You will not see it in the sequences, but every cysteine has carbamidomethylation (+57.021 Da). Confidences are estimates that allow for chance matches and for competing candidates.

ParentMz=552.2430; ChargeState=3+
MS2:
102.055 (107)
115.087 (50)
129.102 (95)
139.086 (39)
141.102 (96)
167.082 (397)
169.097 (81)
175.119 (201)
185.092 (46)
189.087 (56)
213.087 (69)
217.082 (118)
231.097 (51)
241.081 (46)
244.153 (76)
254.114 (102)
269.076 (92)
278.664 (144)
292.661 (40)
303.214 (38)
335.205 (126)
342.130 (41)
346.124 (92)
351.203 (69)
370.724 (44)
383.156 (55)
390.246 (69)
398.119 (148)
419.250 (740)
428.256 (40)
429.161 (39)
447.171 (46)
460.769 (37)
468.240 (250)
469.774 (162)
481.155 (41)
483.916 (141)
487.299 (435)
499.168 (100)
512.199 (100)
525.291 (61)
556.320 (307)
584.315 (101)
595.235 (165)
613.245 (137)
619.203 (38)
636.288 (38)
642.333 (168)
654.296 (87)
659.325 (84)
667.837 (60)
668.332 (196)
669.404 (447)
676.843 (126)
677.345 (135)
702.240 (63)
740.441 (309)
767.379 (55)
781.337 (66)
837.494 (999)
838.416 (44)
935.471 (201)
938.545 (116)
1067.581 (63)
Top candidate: no confident match
Observed mass: 1653.707 Da

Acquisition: Sample species: Homo sapiens. Instrument of acquisition: Q Exactive HF.